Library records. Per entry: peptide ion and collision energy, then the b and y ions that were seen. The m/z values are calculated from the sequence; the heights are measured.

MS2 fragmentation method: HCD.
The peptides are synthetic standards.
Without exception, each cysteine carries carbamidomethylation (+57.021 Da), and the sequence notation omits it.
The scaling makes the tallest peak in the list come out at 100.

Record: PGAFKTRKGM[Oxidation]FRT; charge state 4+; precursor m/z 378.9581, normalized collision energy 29
472.591/100 y12+++
506.771/46 y8++
570.819/39 y9++
429.905/30 y10+++
644.353/28 y10++
453.584/19 y11+++
226.119/15 b3+
155.081/11 b2+
120.066/9 y1+
276.167/9 y2+
423.235/9 y3+
456.248/8 y7++
338.183/6 y8+++
472.277/4 b9++
443.767/3 b8++
251.145/2 b5++
373.187/2 b4+
380.882/2 y9+++
627.292/2 y5+

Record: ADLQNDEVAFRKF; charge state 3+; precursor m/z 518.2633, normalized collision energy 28
683.859/100 y11++
627.317/84 y10++
563.288/73 y9++
741.373/48 y12++
187.071/32 b2+
668.388/31 y5+
506.267/14 y8++
597.351/13 y4+
767.456/11 y6+
300.155/9 b3+
1125.569/7 y9+
334.698/6 y5++
450.282/6 y3+
896.499/6 y7+
294.181/5 y2+
384.232/5 y6++
448.753/5 y7++
1011.526/4 y8+

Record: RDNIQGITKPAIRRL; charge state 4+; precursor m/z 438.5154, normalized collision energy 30
562.867/100 y10++
386.178/56 b3+
477.814/27 y8++
626.896/26 y11++
499.262/22 b4+
534.356/8 y9++
684.342/5 b6+
272.135/3 b2+
363.243/3 y6++
427.290/3 y7++
375.580/2 y10+++
250.135/1 b4++
342.675/1 b6++

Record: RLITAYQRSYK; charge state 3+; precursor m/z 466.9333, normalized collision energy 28
626.844/100 b10++
555.361/82 b5+
545.312/56 b9++
681.368/41 y5+
147.113/33 y1+
484.324/30 b4+
844.431/27 y6+
383.277/26 b3+
501.796/23 b8++
422.719/19 y6++
718.425/13 b6+
458.238/12 y7++
553.309/12 y4+
915.468/11 y7+
270.192/8 b2+
310.176/6 y2+
397.208/5 y3+
621.846/5 y10++
1016.516/5 y8+
341.188/4 y5++
508.762/4 y8++
565.304/4 y9++
1129.600/2 y9+

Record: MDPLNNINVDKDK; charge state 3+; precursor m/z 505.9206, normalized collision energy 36
718.373/100 y6+
505.262/73 y4+
247.075/68 b2+
262.140/59 y2+
390.235/58 y3+
1059.543/52 y9+
604.330/46 y5+
635.344/33 y11++
945.500/26 y8+
831.457/25 y7+
147.113/21 y1+
1172.627/16 y10+
530.275/15 y9++
586.817/15 y10++
685.297/13 b6+
571.254/9 b5+
344.127/7 b3+
473.254/4 y8++
302.669/3 y5++
692.857/3 y12++
359.690/1 y6++
798.381/1 b7+
912.424/1 b8+

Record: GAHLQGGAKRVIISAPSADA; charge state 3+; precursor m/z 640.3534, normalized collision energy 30
730.428/100 b15++
205.082/52 y2+
857.989/45 b18++
460.204/27 y5+
822.471/27 b17++
266.125/18 b3+
694.910/15 b14++
915.503/15 b19++
651.394/14 b13++
379.209/13 b4+
594.852/8 b12++
507.267/6 b5+
778.955/5 b16++
276.119/4 y3+
618.273/4 y7+
538.310/3 b11++
692.347/3 b8+

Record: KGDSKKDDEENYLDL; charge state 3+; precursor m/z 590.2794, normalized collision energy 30
705.313/100 b12++
247.129/69 y2+
623.781/52 b11++
132.102/46 y1+
761.855/46 b13++
819.368/43 b14++
301.151/6 b3+
566.759/6 b10++
516.278/5 b5+
644.373/3 b6+
186.124/2 b2+
360.213/2 y3+
437.717/2 b8++
502.238/2 b9++
874.427/2 b8+
1132.512/2 b10+
1246.555/1 b11+

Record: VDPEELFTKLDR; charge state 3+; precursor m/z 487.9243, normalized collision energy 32
624.335/100 y10++
779.441/71 y6+
632.373/55 y5+
575.809/51 y9++
215.103/49 b2+
175.119/44 y1+
403.230/43 y3+
1021.568/41 y8+
892.525/39 y7+
531.325/32 y4+
511.287/31 y8++
1150.610/23 y9+
390.224/13 y6++
446.766/13 y7++
290.146/11 y2+
681.849/11 y11++
266.166/4 y4++
316.690/4 y5++

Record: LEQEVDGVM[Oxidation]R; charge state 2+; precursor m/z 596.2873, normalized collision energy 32
593.271/100 y5+
478.244/74 y4+
692.340/65 y6+
243.134/63 b2+
821.382/51 y7+
949.441/46 y8+
371.193/27 b3+
322.154/19 y2+
500.235/17 b4+
175.119/15 y1+
475.224/9 y8++
346.673/7 y6++
1078.483/7 y9+
421.223/6 y3+
599.304/3 b5+
297.139/2 y5++

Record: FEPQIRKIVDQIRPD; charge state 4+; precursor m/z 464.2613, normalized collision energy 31
526.642/100 y13+++
277.118/11 b2+
628.341/11 y5+
743.368/10 y6+
500.283/9 y4+
676.904/9 y11++
740.933/9 y12++
387.199/6 y3+
842.437/5 y7+
231.098/4 y2+
569.656/2 y14+++
620.362/2 y10++
494.291/1 y12+++

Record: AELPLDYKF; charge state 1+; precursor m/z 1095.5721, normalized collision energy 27
782.408/100 y6+
802.398/36 b7+
895.492/32 y7+
457.245/23 y3+
639.335/18 b6+
572.271/17 y4+
294.181/13 y2+
314.171/10 b3+
930.493/10 b8+
201.087/8 b2+
411.224/7 b4+